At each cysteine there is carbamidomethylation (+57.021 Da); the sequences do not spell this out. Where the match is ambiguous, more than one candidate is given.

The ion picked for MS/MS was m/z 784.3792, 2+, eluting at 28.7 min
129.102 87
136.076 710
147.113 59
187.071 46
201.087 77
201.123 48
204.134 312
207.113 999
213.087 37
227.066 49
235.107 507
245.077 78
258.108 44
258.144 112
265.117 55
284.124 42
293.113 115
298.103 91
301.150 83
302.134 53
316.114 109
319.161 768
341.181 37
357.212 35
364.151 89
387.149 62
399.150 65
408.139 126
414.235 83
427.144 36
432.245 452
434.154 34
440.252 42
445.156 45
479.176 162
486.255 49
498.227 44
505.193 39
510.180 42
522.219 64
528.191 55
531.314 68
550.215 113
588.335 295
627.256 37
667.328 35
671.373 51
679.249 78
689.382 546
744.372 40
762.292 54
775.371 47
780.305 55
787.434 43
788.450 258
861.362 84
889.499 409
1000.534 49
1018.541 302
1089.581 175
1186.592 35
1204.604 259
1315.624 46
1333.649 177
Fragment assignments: y1-18 129.102 | immonium Y 136.076 | y1 147.113 | int(DA) 187.071 | int(AE) 201.087 | int(TV) 201.123 | y2 204.134 | a2 207.113 | int(ED-18) 227.066 | b2 235.107 | int(ED) 245.077 | int(VTG) 258.144 | int(YE-28) 265.117 | int(YE) 293.113 | int(EDA-18) 298.103 | y3-18 301.150 | y3-17 302.134 | int(EDA) 316.114 | y3 319.161 | int(VTGV) 357.212 | b3 364.151 | int(YED) 408.139 | y4-18 414.235 | y4 432.245 | int(EDAE) 445.156 | b4 479.176 | a5 522.219 | y5 531.314 | b5 550.215 | y6 588.335 | y13^2 667.328 | y7-18 671.373 | y7 689.382 | b7-18 762.292 | precursor-18^2 775.371 | b7 780.305 | y8 788.450 | b8-18 861.362 | y9 889.499 | y10-18 1000.534 | y10 1018.541 | y11 1089.581 | y12-18 1186.592 | y12 1204.604 | y13 1333.649
First choice: AYEDAETVTGVIN[Deamidated]GK
Chance of being right: 99%
Mods: deamidation on N13
Precursor error: +1.6 ppm
Share of listed intensity explained: 91%
Bond coverage: 13 of 14
Precursor neutral mass: 1566.744 Da
Order taken from the database: A1-Y2

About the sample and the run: Sample conditions: method: data-dependent acquisition. Digested with trypsin. These are HCD spectra.